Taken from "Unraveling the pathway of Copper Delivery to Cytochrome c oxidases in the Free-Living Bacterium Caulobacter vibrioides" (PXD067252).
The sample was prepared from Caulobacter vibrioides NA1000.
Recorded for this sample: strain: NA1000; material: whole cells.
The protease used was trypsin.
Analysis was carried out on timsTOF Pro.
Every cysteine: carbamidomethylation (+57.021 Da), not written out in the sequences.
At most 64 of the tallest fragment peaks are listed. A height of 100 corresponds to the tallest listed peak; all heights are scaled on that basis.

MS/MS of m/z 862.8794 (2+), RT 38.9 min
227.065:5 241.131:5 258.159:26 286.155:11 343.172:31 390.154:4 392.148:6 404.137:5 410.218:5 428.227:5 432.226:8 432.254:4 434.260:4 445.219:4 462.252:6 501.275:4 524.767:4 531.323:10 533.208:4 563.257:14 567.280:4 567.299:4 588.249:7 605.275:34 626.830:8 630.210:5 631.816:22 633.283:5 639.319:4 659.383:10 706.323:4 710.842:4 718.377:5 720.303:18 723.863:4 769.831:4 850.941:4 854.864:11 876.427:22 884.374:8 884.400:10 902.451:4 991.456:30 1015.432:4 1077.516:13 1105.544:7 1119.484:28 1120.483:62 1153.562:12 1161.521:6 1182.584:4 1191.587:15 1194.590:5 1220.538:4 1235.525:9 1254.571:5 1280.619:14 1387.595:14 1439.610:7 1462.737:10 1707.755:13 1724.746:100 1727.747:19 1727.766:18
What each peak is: y4 (432.226) | y5 +M (563.257) | y10 (1120.483) | y11 +D (1235.525) | y13 +GF (1439.610) | y13++ (720.303) | y14++ +V (769.831) | b2 +WV (286.155) | b3 +G (343.172) | b5 +FD (605.275) | a2 (258.159) | prec (1724.746)
Interpretation: WVGFDPTNNMMAGER [0.99]
Elemental formula: C74H109N21O23S2; Matched intensity: 43%; Bonds covered: 7 of 14; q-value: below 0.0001; Source protein: Transglutaminase-like enzyme (CCNA_01672, A0A0H3C8M8); Location: 234-248; Residues whose order the peaks leave open: P6-M10, A12-R15